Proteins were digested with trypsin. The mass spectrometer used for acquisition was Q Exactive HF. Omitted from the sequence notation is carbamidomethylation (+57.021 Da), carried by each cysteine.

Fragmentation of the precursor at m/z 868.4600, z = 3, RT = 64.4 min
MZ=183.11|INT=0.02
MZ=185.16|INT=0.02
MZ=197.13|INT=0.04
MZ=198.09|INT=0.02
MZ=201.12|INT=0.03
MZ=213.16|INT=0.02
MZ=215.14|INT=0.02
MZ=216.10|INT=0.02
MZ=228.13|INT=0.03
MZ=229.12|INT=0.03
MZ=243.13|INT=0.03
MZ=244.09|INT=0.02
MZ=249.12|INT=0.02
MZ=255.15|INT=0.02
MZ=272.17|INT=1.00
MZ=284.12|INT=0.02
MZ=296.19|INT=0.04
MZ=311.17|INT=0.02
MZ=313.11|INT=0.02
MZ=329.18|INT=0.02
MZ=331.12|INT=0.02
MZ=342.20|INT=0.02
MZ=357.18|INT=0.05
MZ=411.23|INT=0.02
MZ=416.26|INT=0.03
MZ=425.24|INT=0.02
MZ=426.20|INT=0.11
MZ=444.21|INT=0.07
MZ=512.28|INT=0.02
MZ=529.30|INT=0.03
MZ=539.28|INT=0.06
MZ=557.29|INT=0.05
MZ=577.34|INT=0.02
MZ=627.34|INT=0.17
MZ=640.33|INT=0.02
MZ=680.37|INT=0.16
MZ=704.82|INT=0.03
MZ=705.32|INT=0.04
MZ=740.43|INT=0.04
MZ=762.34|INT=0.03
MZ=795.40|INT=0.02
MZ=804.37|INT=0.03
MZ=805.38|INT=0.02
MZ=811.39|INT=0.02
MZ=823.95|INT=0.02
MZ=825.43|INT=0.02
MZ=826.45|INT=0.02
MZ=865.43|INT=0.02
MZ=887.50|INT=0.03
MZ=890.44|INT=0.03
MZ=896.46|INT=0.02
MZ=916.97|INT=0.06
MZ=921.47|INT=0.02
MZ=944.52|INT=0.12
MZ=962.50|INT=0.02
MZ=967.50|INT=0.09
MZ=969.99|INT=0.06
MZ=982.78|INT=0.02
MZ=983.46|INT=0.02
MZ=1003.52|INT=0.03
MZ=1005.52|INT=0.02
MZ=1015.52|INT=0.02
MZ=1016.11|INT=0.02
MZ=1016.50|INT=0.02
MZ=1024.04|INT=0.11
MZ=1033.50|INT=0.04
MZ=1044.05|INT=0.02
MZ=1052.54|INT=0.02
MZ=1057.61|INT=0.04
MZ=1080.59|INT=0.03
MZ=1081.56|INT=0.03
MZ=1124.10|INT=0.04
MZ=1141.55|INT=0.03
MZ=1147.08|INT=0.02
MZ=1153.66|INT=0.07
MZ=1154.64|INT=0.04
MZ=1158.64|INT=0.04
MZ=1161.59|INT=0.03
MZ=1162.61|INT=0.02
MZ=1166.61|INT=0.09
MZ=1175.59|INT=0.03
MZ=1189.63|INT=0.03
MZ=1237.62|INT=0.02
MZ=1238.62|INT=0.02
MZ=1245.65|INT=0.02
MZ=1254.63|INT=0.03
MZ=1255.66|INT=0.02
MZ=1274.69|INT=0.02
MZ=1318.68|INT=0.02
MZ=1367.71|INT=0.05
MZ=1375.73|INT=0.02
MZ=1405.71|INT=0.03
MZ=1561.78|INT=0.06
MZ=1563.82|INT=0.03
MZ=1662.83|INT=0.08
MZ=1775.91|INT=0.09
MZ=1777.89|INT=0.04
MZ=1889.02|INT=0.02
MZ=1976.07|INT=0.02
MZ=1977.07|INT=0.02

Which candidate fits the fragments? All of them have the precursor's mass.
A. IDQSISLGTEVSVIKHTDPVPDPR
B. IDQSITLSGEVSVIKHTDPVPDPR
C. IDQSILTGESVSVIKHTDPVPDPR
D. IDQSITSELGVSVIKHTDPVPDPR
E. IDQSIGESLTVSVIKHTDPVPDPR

C, IDQSILTGESVSVIKHTDPVPDPR.

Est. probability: 99%
Labelled peaks:
m/z 272.17: y2 +PR
m/z 680.37: y6
m/z 795.40: y7 +D
m/z 896.46: y8 +T
m/z 1033.50: y9 +H
m/z 1161.59: y10 +K
m/z 1274.69: y11 +I
m/z 823.95: y15++
m/z 1775.91: y16 +E
m/z 916.97: y17++ +G
m/z 967.50: y18++ +T
m/z 1024.04: y19++ +L
m/z 1080.59: y20++ +I
m/z 1124.10: y21++ +S
m/z 1245.65: y23++ +DQ
m/z 229.12: b2 +ID
m/z 357.18: b3 +Q
m/z 444.21: b4 +S
m/z 557.29: b5 +I
m/z 962.50: b18++
m/z 1166.61: b22++
m/z 255.15: y2-NH3
m/z 1015.52: y19-NH3++
m/z 426.20: b4-H2O
m/z 539.28: b5-H2O
m/z 201.12: a2
m/z 329.18: a3
m/z 529.30: a5
m/z 185.16: int(VI-CO)
m/z 197.13: int(PV)
m/z 198.09: int(QS-H2O)
m/z 213.16: int(VI)
m/z 215.14: int(LT)
m/z 216.10: int(QS)
m/z 244.09: int(DQ)
m/z 313.11: int(DQS-H2O)
m/z 331.12: int(DQS)